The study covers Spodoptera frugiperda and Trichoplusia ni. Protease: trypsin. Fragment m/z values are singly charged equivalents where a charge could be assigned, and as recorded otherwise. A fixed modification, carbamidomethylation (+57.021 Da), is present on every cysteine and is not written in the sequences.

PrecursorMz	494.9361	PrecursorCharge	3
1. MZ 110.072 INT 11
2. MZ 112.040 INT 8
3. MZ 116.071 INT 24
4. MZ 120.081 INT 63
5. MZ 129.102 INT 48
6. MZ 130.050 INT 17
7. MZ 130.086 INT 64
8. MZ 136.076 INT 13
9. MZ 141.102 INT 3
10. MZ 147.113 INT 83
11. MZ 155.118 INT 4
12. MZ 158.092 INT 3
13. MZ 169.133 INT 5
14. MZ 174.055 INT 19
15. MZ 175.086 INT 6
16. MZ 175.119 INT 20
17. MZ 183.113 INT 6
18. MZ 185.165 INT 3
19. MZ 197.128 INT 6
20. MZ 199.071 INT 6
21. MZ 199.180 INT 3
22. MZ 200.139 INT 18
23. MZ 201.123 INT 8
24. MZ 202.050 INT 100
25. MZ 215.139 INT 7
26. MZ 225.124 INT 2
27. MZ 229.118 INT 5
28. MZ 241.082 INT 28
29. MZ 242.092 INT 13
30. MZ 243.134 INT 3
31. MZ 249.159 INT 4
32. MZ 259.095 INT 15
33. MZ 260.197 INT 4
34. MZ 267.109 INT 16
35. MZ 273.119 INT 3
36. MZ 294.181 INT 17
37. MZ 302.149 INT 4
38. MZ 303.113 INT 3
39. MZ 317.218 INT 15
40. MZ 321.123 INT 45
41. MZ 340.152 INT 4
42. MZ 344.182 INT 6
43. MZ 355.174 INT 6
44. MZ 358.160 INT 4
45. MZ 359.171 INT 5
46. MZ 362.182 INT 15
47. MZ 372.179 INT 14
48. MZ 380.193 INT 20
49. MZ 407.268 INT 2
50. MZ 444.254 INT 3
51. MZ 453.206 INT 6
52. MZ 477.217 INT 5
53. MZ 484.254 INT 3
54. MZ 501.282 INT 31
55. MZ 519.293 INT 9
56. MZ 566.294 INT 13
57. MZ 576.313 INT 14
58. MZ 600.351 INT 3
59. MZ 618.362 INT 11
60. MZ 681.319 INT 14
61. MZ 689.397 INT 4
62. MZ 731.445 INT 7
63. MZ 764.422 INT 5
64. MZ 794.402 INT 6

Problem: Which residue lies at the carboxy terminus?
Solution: R, that is, arginine.

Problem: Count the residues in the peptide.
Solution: The peptide has 12 residues.

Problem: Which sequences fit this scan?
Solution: HEIPVLLDLYDR
Confidence in the match: near certain, 99%

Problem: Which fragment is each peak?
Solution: 110.072 = imm. H, 136.076 = imm. Y, 158.092 = y1-NH3, 175.119 = y1, 267.109 = b2, 273.119 = y2-NH3, 362.182 = b3-H2O, 380.193 = b3, 453.206 = y3, 566.294 = y4, 576.313 = b5, 681.319 = y5, 689.397 = b6, 794.402 = y6